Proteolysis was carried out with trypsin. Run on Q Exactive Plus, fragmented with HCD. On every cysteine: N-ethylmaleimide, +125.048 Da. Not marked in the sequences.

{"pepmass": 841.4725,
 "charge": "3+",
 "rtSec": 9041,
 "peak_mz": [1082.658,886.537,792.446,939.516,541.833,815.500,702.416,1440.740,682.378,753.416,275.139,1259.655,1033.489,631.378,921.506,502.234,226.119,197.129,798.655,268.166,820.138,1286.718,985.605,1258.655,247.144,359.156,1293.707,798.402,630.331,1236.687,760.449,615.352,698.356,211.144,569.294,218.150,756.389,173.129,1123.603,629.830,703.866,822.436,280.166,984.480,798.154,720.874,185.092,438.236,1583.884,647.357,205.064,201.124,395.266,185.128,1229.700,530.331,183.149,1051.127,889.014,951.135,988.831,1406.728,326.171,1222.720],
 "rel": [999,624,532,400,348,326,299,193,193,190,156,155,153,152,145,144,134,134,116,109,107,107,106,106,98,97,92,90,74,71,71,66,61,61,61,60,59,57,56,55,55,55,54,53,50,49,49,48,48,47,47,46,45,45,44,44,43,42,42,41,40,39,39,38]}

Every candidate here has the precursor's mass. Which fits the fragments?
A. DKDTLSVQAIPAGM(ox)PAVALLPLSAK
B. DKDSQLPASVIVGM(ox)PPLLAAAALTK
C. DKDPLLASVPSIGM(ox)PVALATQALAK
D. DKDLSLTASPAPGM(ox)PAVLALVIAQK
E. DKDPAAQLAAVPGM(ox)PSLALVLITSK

Answer: C
Ion types: b and y; matched: 2 for A, 2 for B, 25 for C, 1 for D and 1 for E.

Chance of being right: 99%
Assignments: 218.150 y2 | 530.331 y5 | 631.378 y6 | 702.416 y7 | 815.500 y8 | 886.537 y9 | 985.605 y10 | 1082.658 y11 | 541.833 y11(2+) | 1229.700 y12 | 615.352 y12(2+) | 1286.718 y13 | 1583.884 y16 | 792.446 y16(2+) | 359.156 b3 | 569.294 b5 | 682.378 b6 | 753.416 b7 | 939.516 b9 | 1123.603 b11 | 1236.687 b12 | 1293.707 b13 | 647.357 b13(2+) | 1440.740 b14 | 720.874 b14(2+) | 201.124 y2-NH3 | 1222.720 y13-CH4SO | 760.449 y16-CH4SO(2+) | 226.119 b2-H2O | 822.436 b8-H2O | 921.506 b9-H2O | 820.138 parent-CH4SO(3+) | 183.149 PL-CO internal | 185.092 PS internal | 185.128 LA internal | 197.129 VP internal | 205.064 GM(ox) internal | 211.144 PL internal | 268.166 PVA internal | 326.171 DPL internal | 395.266 PLLA internal | 502.234 PSIGM(ox) internal